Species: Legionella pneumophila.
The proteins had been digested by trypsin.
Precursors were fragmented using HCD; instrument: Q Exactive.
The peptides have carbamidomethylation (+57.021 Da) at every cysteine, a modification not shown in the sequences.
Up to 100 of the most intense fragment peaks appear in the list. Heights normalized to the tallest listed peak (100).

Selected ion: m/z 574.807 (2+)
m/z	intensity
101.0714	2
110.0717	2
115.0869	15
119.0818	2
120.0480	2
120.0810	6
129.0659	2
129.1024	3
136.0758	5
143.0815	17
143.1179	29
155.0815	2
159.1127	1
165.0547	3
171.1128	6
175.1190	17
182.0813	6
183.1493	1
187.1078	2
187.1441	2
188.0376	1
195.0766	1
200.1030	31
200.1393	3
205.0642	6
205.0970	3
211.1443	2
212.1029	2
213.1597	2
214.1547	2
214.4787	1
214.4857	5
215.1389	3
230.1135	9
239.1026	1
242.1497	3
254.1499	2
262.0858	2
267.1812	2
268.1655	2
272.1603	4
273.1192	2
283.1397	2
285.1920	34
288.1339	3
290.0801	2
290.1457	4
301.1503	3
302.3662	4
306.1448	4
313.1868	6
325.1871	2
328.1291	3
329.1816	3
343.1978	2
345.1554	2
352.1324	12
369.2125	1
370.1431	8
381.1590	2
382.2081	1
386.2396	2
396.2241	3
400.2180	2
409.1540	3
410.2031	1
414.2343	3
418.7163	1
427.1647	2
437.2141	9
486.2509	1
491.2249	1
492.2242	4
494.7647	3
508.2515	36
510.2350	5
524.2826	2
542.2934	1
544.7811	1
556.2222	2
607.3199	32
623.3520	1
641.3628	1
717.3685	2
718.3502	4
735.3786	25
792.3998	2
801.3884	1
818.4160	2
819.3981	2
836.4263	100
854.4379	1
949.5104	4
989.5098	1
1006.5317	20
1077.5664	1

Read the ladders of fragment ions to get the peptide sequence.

Taking the precursor at m/z 574.807 with its charge of 2+, we get a neutral mass of 1147.599 Da.

y series, C-terminal end first, starting from the mass of water plus a proton (19.018):
y1 175.1190: +156.1012 = R
y2 290.1457: +115.0267 = D
y3 437.2141: +147.0684 = F
y4 508.2515: +71.0374 = A
y5 607.3199: +99.0684 = V
y6 735.3786: +128.0587 = Q
y7 836.4263: +101.0477 = T
y8 949.5104: +113.0841 = L/I
y9 1006.5317: +57.0213 = G
y10 1077.5664: +71.0347 = A
Gap between the last y ion and the whole peptide (MH+): 71.04 = A

For the b series, read from the N-terminus and start from a proton (1.007):
b2 143.0815: +142.0742 = perhaps A + A
b3 200.1030: +57.0215 = G
b4 313.1868: +113.0838 = L/I
b5 414.2343: +101.0475 = T
b6 542.2934: +128.0591 = Q
b7 641.3628: +99.0694 = V

The spectrum is assigned to AAGITQVAFDR, calculated mass 1147.599 Da. These steps cannot tell L from I.

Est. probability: 0.99
Peak identities:
m/z 101.07: Imm-Q
m/z 115.09: a(2)
m/z 120.08: Imm-F
m/z 129.07: AG internal
m/z 143.08: b(2)
m/z 143.12: GI-CO internal
m/z 171.11: GI internal
m/z 175.12: y(1)
m/z 187.14: IT-CO internal
m/z 200.10: b(3)
m/z 212.10: TQ-H2O internal
m/z 215.14: IT internal
m/z 230.11: TQ internal
m/z 242.15: AGI internal
m/z 254.15: GIT-H2O internal
m/z 272.16: GIT internal
m/z 273.12: y(2)-NH3
m/z 285.19: a(4)
m/z 290.15: y(2)
m/z 313.19: b(4)
m/z 325.19: ITQ-H2O internal
m/z 329.18: TQV internal
m/z 343.20: ITQ internal
m/z 386.24: a(5)
m/z 396.22: b(5)-H2O
m/z 400.22: GITQ internal
m/z 410.20: y(7)-NH3++
m/z 414.23: b(5)
m/z 418.72: y(7)++
m/z 437.21: y(3)
m/z 491.22: y(4)-NH3
m/z 494.76: y(9)-H2O++
m/z 508.25: y(4)
m/z 524.28: b(6)-H2O
m/z 542.29: b(6)
m/z 607.32: y(5)
m/z 623.35: b(7)-H2O
m/z 641.36: b(7)
m/z 717.37: y(6)-H2O
m/z 718.35: y(6)-NH3
m/z 735.38: y(6)
m/z 818.42: y(7)-H2O
m/z 819.40: y(7)-NH3
m/z 836.43: y(7)
m/z 949.51: y(8)
m/z 989.51: y(9)-NH3
m/z 1006.53: y(9)
m/z 1077.57: y(10)